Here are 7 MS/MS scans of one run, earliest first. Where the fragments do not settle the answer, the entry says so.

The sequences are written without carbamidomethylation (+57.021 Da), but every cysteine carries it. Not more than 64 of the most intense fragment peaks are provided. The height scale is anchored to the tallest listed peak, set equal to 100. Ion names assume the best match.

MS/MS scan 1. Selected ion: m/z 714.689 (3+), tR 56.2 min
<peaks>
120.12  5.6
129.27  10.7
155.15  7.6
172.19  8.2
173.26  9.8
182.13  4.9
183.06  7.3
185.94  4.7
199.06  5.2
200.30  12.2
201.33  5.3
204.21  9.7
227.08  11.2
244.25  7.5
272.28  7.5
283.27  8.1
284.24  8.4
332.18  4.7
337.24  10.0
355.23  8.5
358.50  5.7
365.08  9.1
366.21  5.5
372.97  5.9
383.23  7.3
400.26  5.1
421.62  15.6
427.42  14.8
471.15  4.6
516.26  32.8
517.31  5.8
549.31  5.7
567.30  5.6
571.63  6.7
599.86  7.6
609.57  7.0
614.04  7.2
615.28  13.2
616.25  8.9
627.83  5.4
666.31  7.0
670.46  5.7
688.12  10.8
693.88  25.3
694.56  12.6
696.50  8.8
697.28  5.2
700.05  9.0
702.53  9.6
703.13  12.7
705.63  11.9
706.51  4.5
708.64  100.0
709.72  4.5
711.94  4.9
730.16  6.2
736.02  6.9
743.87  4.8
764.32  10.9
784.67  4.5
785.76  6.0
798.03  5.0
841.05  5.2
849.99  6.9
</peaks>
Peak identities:
272.28,y2 +PR
516.26,y4 +PF
615.28,y5 +V
421.62,y7^2 +PE
200.30,b2 +KA
427.42,b4 +NI
784.67,b7 +PIM[Oxidation]
700.05,b13^2
764.32,b14^2 +E
172.19,a2
708.64,parent-18^3
120.12,imm F
517.31,y4+i
Shortlist:
1. KANIPIM[Oxidation]DTGEN[Deamidated]PEVPFPR, 30%
2. another sequence or form, 70%
Precursor neutral mass: 2141.045 Da

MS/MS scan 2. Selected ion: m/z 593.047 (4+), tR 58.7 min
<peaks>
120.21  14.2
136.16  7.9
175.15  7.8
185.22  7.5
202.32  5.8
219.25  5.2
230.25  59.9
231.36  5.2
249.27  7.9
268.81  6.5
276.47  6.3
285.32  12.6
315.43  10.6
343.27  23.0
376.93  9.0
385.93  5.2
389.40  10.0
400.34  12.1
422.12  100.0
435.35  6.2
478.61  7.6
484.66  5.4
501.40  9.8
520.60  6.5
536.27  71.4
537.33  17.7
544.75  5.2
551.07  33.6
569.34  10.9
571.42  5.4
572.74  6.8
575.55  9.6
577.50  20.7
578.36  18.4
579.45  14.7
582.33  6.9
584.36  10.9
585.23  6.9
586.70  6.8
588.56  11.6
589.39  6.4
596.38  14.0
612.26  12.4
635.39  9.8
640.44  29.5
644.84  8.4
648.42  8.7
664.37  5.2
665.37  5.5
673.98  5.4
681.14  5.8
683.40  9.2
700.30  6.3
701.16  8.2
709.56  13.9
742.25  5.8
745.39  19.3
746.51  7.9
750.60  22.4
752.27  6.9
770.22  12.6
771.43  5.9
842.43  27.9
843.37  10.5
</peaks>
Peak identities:
175.15,y1 +R
389.40,y3 +VD
536.27,y4 +F
268.81,y4^2
635.39,y5 +V
665.37,y11^2
701.16,y12^2 +A
750.60,y13^2 +V
285.32,b2 +FH
400.34,b3 +D
249.27,b4^2 +P
612.26,b5 +D
770.22,b7 +SA
709.56,b13^2
752.27,b7-18
584.36,b11^2 or a5
588.56,parent-18^4
120.21,imm F
537.33,y4+i
Shortlist:
1. FHDPDSAVVAQHLTNTVFVDR via the M+1 peak, 85%
2. another sequence or form, 15%
Precursor neutral mass: 2368.159 Da (M+1 peak)

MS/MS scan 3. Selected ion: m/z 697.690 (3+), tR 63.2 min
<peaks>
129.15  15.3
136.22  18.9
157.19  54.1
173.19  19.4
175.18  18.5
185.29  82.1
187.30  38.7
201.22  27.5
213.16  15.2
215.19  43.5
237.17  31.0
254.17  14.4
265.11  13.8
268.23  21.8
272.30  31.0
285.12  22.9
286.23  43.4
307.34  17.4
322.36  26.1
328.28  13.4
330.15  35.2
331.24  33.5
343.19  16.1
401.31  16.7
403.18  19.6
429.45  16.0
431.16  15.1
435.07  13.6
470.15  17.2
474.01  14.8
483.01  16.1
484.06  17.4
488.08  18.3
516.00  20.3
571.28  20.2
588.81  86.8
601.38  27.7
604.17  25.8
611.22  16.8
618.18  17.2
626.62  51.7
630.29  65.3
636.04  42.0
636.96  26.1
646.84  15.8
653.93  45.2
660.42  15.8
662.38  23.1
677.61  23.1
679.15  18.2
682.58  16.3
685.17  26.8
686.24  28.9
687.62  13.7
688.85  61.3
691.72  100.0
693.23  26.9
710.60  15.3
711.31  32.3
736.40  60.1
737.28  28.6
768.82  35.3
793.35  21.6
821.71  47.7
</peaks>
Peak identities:
307.34,y2 +CK
685.17,y5 +HQL
686.24,y12^2
736.40,y13^2 +T
821.71,y15^2 +GI
185.29,b2 +LA
286.23,b3 +T
129.15,y1-18
403.18,y3-17
268.23,b3-18
157.19,a2
636.04,y17^3 or y11^2
691.72,parent-18^3
136.22,imm Y
Shortlist:
1. LATYGITVAELTGDHQLCK via the M+1 peak, 85%
2. another sequence or form, 15%
Precursor neutral mass: 2090.048 Da (M+1 peak)

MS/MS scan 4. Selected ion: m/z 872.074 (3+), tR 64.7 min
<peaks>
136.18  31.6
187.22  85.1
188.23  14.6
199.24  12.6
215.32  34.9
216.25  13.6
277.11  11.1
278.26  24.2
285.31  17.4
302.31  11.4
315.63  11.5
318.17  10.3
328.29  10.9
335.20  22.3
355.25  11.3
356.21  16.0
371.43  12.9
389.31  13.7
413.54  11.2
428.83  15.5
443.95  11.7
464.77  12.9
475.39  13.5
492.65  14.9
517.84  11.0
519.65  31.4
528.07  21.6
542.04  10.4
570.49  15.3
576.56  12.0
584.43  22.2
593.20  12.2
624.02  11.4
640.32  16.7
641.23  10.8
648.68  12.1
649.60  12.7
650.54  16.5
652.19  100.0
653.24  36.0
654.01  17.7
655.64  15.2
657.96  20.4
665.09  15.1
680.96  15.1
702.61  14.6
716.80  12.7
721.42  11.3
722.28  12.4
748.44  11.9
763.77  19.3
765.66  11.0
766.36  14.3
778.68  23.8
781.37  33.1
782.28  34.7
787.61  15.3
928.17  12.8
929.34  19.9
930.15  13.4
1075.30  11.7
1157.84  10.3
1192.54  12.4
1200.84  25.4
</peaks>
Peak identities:
335.20,y2 +CR
652.19,y5 +GME
781.37,y6 +E
464.77,y7^2 +F
1200.84,y20^2
215.32,b2 +TI
302.31,b3 +S
782.28,b7
528.07,b10^2 +NSA
584.43,b11^2 +L
787.61,b14^2 +EYN
318.17,y2-17
355.25,b4-18
721.42,b13-18^2
187.22,a2
136.18,imm Y
653.24,y5+i
Shortlist:
1. TISAK[Carbamyl]THNSALEYNIFEGMECR, 35%
2. another sequence or form, 65%
Precursor neutral mass: 2613.200 Da

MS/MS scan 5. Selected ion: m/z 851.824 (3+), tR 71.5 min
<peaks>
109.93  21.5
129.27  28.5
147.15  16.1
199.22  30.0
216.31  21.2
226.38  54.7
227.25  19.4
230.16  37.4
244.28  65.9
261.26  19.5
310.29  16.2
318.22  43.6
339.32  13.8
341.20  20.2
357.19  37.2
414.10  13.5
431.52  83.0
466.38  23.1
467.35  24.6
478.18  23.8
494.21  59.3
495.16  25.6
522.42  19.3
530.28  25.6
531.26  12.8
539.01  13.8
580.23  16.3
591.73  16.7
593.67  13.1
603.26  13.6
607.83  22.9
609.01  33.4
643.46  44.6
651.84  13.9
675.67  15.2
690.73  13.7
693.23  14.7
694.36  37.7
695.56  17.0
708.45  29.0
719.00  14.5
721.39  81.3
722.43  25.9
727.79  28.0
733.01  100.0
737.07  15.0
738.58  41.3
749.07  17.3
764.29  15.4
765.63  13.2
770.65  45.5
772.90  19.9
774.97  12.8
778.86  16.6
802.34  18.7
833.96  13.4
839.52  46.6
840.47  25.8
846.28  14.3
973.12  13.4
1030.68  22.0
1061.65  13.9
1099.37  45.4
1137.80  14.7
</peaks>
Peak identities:
147.15,y1 +K
261.26,y2 +N
318.22,y3 +G
216.31,y4^2 +L
530.28,y5 +V
643.46,y6 +L
839.52,y8 +PV
738.58,y14^2
973.12,y18^2
733.01,y20^3 +HN
770.65,y21^3 +L
357.19,b3 +NEL
494.21,b4 +H
721.39,b6 +NL
651.84,b11^2
708.45,b12^2 +L
772.90,b13^2 +Q
1061.65,b19^2
1137.80,y11 or b21-18^2
495.16,b4+i
722.43,b6+i
840.47,y8+i
Shortlist:
1. NELHNLLDKPQLQGIPVLVLGNK via the M+1 peak, 90%
Precursor neutral mass: 2552.450 Da (M+1 peak)

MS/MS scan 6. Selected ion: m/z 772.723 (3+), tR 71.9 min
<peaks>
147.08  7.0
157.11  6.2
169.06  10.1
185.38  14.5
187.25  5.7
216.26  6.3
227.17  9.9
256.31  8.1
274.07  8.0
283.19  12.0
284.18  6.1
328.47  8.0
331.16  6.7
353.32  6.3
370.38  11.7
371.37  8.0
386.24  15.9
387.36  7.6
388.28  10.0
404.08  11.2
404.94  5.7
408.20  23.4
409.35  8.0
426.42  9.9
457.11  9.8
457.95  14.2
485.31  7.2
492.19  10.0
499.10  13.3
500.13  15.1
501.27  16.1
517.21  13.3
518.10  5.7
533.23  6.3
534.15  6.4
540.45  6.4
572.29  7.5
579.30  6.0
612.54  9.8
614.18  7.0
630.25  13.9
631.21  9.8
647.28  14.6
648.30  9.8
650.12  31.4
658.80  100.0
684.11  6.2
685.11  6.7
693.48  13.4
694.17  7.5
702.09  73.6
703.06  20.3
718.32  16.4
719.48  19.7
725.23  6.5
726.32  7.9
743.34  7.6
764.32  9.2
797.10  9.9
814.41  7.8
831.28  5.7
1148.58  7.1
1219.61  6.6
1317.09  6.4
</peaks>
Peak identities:
147.08,y1 +K
331.16,y3 +AL
533.23,y5 +SD
647.28,y6 +N
718.32,y7 +A
831.28,y8 +L
1148.58,y11 +N[Deamidated]SD
1219.61,y12 +A
658.80,y13^2 +P
702.09,y14^2 +S
404.08,b3 +ENC
517.21,b4 +L
630.25,b5 +I
693.48,y14-18^2
499.10,b4-18
500.13,b4-17
725.23,b6-18
726.32,b6-17
650.12,y13-18^2 or y13-17^2
518.10,b4+i
Shortlist:
1. ENCLILAVSPAN[Deamidated]SDLANSDALK, 80%
2. ENCLILAVSPANSDLAN[Deamidated]SDALK, 10%
These differ only in where the modification sits.
Precursor neutral mass: 2315.147 Da

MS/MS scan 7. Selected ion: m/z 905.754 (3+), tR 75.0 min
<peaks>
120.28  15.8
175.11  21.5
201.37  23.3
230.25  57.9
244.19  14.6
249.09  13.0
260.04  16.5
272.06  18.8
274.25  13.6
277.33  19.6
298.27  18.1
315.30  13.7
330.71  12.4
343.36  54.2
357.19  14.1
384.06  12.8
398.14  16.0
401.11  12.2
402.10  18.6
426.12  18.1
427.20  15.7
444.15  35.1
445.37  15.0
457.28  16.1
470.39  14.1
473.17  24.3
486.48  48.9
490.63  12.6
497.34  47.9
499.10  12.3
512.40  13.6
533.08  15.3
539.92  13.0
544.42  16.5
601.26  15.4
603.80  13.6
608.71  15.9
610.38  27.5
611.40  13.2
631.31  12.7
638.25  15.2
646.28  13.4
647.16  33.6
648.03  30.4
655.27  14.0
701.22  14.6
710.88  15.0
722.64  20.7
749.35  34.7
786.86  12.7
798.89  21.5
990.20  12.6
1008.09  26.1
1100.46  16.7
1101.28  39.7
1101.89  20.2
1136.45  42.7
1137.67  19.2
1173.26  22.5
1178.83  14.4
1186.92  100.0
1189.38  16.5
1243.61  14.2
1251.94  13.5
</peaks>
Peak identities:
175.11,y1 +R
274.25,y2 +V
473.17,y4 +QA
610.38,y5 +H
749.35,y13^2
798.89,y14^2 +V
533.08,y14^3
1136.45,y19^2
1186.92,y20^2 +T
230.25,b2 +ND
343.36,b3 +I
444.15,b4 +T
701.22,b6 +AW
426.12,b4-18
497.34,b5-18
315.30,a3
1100.46,b9-18 or y18^2
611.40,y5+i
Shortlist:
1. NDITAWQECVNNSMAQLEHQAVR via the M+1 peak, 45%
2. NDITAWQ[Deamidated]ECVNNSMAQLEHQAVR, 35%
3. another sequence or form, 20%
A deamidated peptide is hard to tell from a heavier isotope of the unmodified one.
Precursor neutral mass: 2714.240 Da (M+1 peak)

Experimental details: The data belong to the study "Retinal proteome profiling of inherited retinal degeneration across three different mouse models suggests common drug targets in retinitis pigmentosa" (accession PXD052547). Sample from Mus musculus. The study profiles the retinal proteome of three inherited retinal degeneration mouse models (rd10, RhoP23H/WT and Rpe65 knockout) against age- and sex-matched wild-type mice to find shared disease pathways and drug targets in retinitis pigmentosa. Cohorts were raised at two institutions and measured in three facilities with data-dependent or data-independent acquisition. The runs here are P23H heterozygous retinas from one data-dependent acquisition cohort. Digestion protease: trypsin. How were the spectra acquired? On Orbitrap Fusion Lumos, using HCD. Expect fragment mass errors of up to 0.5 m/z.